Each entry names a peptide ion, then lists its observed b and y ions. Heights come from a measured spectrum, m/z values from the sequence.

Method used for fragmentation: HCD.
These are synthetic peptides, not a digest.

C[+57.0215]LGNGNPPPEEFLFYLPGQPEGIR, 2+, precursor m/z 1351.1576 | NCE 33
[175.119, 20] [y1] / [274.122, 7] [b2] / [288.203, 15] [y2] / [345.224, 10] [y3] / [445.186, 5] [b4]
[571.320, 17] [y5] / [616.251, 6] [b6] / [756.400, 7] [y7] / [853.453, 100] [y8] / [966.537, 22] [y9]
[995.009, 41] [y17^2+] / [1043.536, 30] [y18^2+] / [1129.600, 26] [y10] / [1276.668, 25] [y11] / [1389.753, 10] [y12]
[1536.821, 5] [y13] / [1891.959, 6] [y16] / [1989.012, 12] [y17]

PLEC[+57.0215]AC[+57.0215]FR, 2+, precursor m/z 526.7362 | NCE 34
[175.119, 24] [y1] / [211.144, 24] [b2] / [322.187, 6] [y2] / [340.187, 7] [b3] / [357.147, 2] [y5^2+]
[478.210, 3] [y7^2+] / [482.218, 5] [y3] / [553.255, 15] [y4] / [713.286, 43] [y5] / [842.328, 100] [y6]
[955.412, 58] [y7]

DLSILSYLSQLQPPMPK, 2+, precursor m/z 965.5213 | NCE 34
[147.113, 4] [y1] / [229.118, 10] [b2] / [244.166, 15] [y2] / [316.150, 13] [b3] / [375.206, 3] [y3]
[429.234, 5] [b4] / [472.259, 8] [y4] / [513.276, 3] [y9^2+] / [542.318, 2] [b5] / [569.312, 100] [y5]
[697.370, 3] [y6] / [792.414, 2] [b7] / [810.454, 5] [y7] / [905.498, 2] [b8] / [938.513, 3] [y8]
[1025.545, 12] [y9] / [1138.629, 10] [y10] / [1301.692, 6] [y11] / [1388.724, 11] [y12] / [1501.808, 4] [y13]

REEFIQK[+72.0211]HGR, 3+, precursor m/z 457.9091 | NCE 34
[175.119, 28] [y1] / [185.103, 22] [y3^2+] / [208.100, 1] [b3^2+] / [232.140, 36] [y2] / [285.161, 8] [y4^2+]
[286.151, 8] [b2] / [338.177, 12] [b5^2+] / [349.191, 3] [y5^2+] / [369.199, 65] [y3] / [405.733, 2] [y6^2+]
[415.194, 81] [b3] / [502.264, 1] [b7^2+] / [562.262, 100] [b4] / [569.315, 55] [y4] / [608.309, 2] [y9^2+]
[675.346, 37] [b5] / [697.374, 48] [y5] / [803.405, 30] [b6] / [810.458, 5] [y6] / [957.526, 1] [y7]
[1003.521, 7] [b7]

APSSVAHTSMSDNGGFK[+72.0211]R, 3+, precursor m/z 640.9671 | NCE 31
[169.097, 65] [b2] / [175.119, 77] [y1] / [256.129, 16] [b3] / [261.655, 6] [y3^2+] / [325.666, 3] [b7^2+]
[343.161, 2] [b4] / [375.235, 11] [y2] / [375.698, 7] [y6^2+] / [376.190, 6] [b8^2+] / [419.706, 11] [b9^2+]
[433.212, 1] [y7^2+] / [442.230, 8] [b5] / [476.728, 2] [y8^2+] / [485.227, 6] [b10^2+] / [513.267, 21] [b6]
[522.303, 12] [y3] / [579.325, 73] [y4] / [586.256, 3] [b12^2+] / [636.346, 100] [y5] / [643.278, 2] [b13^2+]
[650.326, 1] [b7] / [704.817, 18] [y12^2+] / [740.336, 11] [y13^2+] / [750.389, 35] [y6] / [789.870, 3] [y14^2+]
[838.405, 16] [b9] / [865.416, 18] [y7] / [876.902, 70] [y16^2+] / [925.429, 4] [y17^2+] / [952.448, 34] [y8]
[969.446, 10] [b10] / [1170.521, 19] [y10] / [1271.568, 14] [y11] / [1285.548, 1] [b13] / [1408.627, 5] [y12]
[1479.665, 1] [y13]